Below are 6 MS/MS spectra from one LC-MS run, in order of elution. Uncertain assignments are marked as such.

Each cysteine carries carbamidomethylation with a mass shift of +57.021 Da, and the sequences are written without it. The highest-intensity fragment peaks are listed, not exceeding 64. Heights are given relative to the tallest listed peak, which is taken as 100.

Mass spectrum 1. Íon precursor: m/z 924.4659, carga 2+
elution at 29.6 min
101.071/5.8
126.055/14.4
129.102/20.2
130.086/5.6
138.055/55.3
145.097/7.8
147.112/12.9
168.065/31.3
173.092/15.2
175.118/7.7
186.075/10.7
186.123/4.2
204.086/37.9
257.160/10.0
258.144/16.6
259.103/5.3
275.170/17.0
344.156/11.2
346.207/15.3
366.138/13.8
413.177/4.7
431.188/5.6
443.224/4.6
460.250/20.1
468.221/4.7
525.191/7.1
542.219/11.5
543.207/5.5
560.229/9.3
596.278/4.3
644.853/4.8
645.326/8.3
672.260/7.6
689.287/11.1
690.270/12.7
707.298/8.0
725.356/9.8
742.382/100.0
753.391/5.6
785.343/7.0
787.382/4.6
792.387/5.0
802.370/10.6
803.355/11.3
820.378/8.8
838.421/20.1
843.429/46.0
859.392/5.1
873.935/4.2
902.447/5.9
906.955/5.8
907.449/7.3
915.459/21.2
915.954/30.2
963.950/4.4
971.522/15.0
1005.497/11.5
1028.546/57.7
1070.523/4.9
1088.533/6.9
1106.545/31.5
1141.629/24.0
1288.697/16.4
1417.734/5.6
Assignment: TAGNSEFLGKTPGQNAQK - 99%
Ion assignments: 101.071 = imm. Q; 129.102 = y1-H2O; 130.086 = y1-NH3; 145.097 = a2; 147.112 = y1; 173.092 = b2; 186.123 = internal-GK; 257.160 = y2-H2O; 258.144 = y2-NH3; 259.103 = internal-GNS; 275.170 = y2; 344.156 = b4; 346.207 = y3; 413.177 = b5-H2O; 431.188 = b5; 443.224 = y4-NH3; 460.250 = y4; 468.221 = internal-PGQNA; 542.219 = b6-H2O; 543.207 = b6-NH3; 560.229 = b6; 596.278 = internal-PGQNAQ; 644.853 = y12^2; 645.326 = y6; 689.287 = b7-H2O; 690.270 = b7-NH3; 707.298 = b7; 725.356 = y7-NH3; 742.382 = y7; 787.382 = b16^2; 792.387 = a8; 802.370 = b8-H2O; 803.355 = b8-NH3; 820.378 = b8; 838.421 = y16^2; 843.429 = y8; 859.392 = b9-H2O; 873.935 = y17^2; 915.459 = parent-H2O^2; 915.954 = parent-NH3^2; 971.522 = y9; 1005.497 = b10; 1028.546 = y10; 1088.533 = b11-H2O; 1106.545 = b11; 1141.629 = y11; 1288.697 = y12; 1417.734 = y13

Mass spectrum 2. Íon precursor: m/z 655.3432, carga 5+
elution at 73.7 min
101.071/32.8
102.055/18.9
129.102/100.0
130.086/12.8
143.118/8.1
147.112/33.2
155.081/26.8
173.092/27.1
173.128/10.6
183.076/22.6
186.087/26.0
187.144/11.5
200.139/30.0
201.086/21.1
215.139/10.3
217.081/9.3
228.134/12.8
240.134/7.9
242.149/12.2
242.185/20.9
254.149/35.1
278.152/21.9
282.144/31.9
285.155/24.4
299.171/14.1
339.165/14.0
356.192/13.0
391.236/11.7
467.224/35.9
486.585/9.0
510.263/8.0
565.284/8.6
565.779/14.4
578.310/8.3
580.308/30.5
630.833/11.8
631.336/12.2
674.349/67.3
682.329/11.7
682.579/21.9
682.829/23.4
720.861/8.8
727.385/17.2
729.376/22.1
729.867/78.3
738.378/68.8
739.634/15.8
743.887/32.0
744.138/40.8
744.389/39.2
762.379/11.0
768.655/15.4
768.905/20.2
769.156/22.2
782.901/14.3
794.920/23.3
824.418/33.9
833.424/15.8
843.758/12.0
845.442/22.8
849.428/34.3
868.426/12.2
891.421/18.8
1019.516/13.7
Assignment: EAVGQLKPTGKEDTQTLQSLQKENQELMK via the M+1 peak - 90%
Ion assignments: 101.071 = imm. Q; 102.055 = a1; 129.102 = y1-H2O; 130.086 = y1-NH3; 147.112 = y1; 173.092 = a2; 183.076 = b2-H2O; 186.087 = internal-GQ; 187.144 = internal-TL-CO; 201.086 = b2; 215.139 = internal-TL; 217.081 = internal-DT; 228.134 = internal-AVG; 242.149 = internal-QL; 242.185 = internal-LK; 278.152 = y2; 282.144 = b3-H2O; 285.155 = internal-VGQ; 299.171 = internal-GQL; 339.165 = b4-H2O; 356.192 = internal-AVGQ; 391.236 = y3; 467.224 = b5-H2O; 510.263 = y8^2; 565.284 = y9-H2O^2; 565.779 = y9-NH3^2; 580.308 = b6-H2O; 630.833 = y10^2; 631.336 = y10^2 iso1; 674.349 = y11^2; 729.376 = y12-H2O^2; 729.867 = y12-NH3^2; 738.378 = y12^2; 762.379 = y6; 782.901 = b15-H2O^2; 794.920 = y13^2; 833.424 = b16-H2O^2; 845.442 = y14^2; 849.428 = y22^3; 891.421 = y7; 1019.516 = y8

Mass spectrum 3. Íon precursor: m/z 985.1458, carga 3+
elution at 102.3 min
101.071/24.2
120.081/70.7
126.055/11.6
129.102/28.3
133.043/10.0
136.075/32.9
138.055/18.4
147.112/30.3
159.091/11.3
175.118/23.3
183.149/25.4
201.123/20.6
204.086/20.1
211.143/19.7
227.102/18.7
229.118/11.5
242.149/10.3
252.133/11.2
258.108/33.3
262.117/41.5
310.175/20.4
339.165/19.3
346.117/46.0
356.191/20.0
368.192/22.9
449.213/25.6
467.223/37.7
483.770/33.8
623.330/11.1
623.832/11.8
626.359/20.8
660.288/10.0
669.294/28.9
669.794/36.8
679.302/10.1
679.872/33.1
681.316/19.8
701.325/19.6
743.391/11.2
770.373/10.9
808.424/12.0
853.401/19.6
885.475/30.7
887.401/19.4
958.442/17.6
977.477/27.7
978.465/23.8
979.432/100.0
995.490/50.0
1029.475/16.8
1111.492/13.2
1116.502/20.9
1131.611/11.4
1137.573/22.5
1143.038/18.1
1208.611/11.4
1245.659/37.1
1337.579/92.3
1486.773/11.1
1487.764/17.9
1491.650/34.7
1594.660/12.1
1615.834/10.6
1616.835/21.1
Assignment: RLLGADSATVFNIQEPEEETANQEYK via the M+1 peak - 90%
Ion assignments: 101.071 = imm. Q; 120.081 = imm. F; 129.102 = y1-H2O; 136.075 = imm. Y; 147.112 = y1; 242.149 = internal-LGA; 310.175 = y2; 356.191 = internal-NIQ; 483.770 = b10-H2O^2; 623.330 = b12^2; 623.832 = b12^2 iso1; 626.359 = b6; 660.288 = y11-H2O^2; 669.294 = y11^2; 669.794 = y11^2 iso1; 679.872 = b13^2; 681.316 = y5; 808.424 = b15^2; 853.401 = y7; 885.475 = b9; 977.477 = b18-NH3^2; 1111.492 = y9; 1131.611 = b11; 1245.659 = b12; 1337.579 = y11; 1615.834 = b15; 1616.835 = b15 iso1

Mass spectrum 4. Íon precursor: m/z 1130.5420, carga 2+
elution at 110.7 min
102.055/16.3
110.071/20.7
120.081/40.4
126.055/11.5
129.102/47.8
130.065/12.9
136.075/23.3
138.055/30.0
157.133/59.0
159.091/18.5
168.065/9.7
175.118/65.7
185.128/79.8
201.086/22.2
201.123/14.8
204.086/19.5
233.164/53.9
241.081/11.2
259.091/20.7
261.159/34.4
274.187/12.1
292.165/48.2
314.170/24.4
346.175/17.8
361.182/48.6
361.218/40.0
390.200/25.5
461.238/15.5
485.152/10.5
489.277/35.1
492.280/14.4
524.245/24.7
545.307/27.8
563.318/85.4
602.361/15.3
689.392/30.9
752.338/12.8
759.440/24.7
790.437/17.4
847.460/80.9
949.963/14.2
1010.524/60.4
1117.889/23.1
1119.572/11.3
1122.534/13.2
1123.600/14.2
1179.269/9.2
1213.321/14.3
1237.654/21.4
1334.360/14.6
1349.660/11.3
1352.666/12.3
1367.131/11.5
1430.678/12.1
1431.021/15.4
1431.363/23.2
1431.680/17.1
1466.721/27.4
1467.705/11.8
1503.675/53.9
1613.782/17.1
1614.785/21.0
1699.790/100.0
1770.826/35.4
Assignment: FIEAGQ(deam)FNDNLYGTSIQSVR - 60% / FIEAGQFN(deam)DNLYGTSIQSVR - 25% / FIEAGQFNDNLYGTSIQSVR via the M+1 peak - 10%
Ion assignments for the leading candidate: 102.055 = imm. E; 120.081 = imm. F; 136.075 = imm. Y; 175.118 = y1; 233.164 = a2; 261.159 = b2; 274.187 = y2; 314.170 = internal-IEA; 361.218 = y3; 390.200 = b3; 461.238 = b4; 489.277 = y4; 602.361 = y5; 689.392 = y6; 790.437 = y7; 847.460 = y8; 1010.524 = y9; 1123.600 = y10; 1237.654 = y11; 1352.666 = y12; 1466.721 = y13; 1613.782 = y14; 1614.785 = y14 iso1

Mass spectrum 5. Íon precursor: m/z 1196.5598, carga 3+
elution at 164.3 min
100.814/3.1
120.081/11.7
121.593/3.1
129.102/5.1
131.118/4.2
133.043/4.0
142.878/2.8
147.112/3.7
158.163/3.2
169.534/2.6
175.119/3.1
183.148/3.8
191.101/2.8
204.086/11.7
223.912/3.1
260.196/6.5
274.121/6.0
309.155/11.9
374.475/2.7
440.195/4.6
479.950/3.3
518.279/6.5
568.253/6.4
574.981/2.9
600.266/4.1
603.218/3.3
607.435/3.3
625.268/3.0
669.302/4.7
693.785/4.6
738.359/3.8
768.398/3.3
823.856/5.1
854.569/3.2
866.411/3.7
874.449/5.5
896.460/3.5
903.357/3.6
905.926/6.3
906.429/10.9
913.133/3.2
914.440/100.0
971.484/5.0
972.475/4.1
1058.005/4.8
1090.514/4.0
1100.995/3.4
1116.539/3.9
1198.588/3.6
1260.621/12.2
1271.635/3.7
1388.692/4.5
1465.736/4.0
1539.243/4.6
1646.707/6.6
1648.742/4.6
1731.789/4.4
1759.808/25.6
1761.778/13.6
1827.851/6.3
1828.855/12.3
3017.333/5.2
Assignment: LCSEMEELAEHGIFLPPN(deam)MQGLTDDQIEELK - 85%
Ion assignments: 120.081 = imm. F; 129.102 = y1-H2O; 133.043 = imm. C(cam); 147.112 = y1; 260.196 = y2; 274.121 = b2; 518.279 = y4; 603.218 = b5-H2O; 693.785 = b12^2; 823.856 = b14^2; 866.411 = y15^2; 874.449 = y7; 905.926 = y16-H2O^2; 906.429 = y16-NH3^2; 971.484 = y17^2; 1090.514 = y9; 1198.588 = y21^2; 1260.621 = y11; 1388.692 = y12; 1646.707 = b14; 1648.742 = y29-H2O^2; 1731.789 = y15; 1759.808 = b15; 1828.855 = y16

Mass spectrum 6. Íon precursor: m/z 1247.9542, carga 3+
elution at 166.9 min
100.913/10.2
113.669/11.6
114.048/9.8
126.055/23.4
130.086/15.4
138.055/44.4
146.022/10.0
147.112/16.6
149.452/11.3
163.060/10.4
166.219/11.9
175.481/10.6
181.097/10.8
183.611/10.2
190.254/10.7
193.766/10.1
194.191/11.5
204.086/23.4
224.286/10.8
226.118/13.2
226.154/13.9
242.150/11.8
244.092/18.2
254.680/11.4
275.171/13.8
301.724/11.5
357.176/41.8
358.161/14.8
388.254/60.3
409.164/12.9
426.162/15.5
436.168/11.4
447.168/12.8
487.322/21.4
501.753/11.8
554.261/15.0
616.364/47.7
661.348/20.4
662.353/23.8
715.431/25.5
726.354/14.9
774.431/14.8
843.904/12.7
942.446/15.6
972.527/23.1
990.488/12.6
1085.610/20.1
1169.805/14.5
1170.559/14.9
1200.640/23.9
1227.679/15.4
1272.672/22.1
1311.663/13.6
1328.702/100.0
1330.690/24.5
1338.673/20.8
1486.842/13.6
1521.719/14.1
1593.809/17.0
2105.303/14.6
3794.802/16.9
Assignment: EANELQQWINEKEAALTSEEVGADLEQVEVLQK via the M+1 peak - 90%
Ion assignments: 130.086 = y1-NH3; 147.112 = y1; 244.092 = internal-GAD; 275.171 = y2; 357.176 = internal-NEL; 358.161 = internal-EEV; 388.254 = y3; 426.162 = b4-H2O; 447.168 = internal-TSEE; 487.322 = y4; 616.364 = y5; 715.431 = y6; 972.527 = y8; 1085.610 = y9; 1200.640 = y10; 1311.663 = y12-NH3; 1328.702 = y12

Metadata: Origin (species): Homo sapiens. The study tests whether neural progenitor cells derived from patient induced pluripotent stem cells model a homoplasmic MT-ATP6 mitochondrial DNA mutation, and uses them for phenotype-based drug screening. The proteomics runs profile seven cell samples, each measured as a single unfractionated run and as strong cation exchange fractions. Sample conditions: method: strong cation exchange fractionation; extract: strong cation exchange peptide fraction; fraction: SCX fraction 5. The protease used was trypsin. Frag. method: HCD.